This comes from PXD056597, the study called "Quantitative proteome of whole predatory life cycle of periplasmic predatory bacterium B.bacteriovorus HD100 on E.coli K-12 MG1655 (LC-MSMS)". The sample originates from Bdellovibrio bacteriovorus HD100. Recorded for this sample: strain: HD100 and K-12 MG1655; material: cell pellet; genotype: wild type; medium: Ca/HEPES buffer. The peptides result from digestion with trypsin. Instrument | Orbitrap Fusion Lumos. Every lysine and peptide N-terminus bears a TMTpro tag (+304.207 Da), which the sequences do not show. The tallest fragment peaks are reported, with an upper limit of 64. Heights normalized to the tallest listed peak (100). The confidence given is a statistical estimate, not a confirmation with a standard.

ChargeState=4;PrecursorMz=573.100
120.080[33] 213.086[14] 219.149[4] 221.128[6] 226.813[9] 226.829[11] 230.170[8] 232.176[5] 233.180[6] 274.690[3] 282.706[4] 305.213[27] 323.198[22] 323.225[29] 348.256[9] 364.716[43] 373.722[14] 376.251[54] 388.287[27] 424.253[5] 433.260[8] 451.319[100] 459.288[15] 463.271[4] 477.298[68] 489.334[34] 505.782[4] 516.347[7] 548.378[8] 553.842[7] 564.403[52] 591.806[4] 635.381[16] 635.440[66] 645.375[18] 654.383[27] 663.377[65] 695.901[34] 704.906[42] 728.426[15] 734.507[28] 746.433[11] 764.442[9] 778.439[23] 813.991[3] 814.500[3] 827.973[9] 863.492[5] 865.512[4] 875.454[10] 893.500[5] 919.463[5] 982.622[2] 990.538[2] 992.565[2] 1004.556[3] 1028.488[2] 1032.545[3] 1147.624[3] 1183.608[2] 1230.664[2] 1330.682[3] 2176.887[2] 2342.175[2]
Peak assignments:
- y1, 451.32
- y2, 564.40
- y2++, 282.71
- y3, 635.44
- y4, 734.51
- y6, 982.62
- b1, 376.25
- b2, 477.30
- b3, 663.38
- b5, 875.45
- b6++, 654.38
- b7++, 704.91
- b8++, 778.44
- b9++, 827.97
- b10++, 863.49
- b2-H2O, 459.29
- b7-H2O++, 695.90
- a1, 348.26
- a3, 635.38
- internal PD, 213.09
- internal PDKT, 746.43
- internal PDKTF, 893.50
- internal PDKTFV, 992.57
- F immonium, 120.08
- intact tag, 305.21
Hits:
1. ATWPDKTFVALK (prob. 99%)
Modifications: only the fixed ones | Theoretical neutral mass: 2288.3714 Da | Matched intensity: 67% | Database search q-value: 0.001 | Protein match: Similar to cell wall-associated protein wapA (Bd0109, Q6MRH5) | Protein's organism: Bdellovibrio bacteriovorus | Stretches of unproven order: P4-D5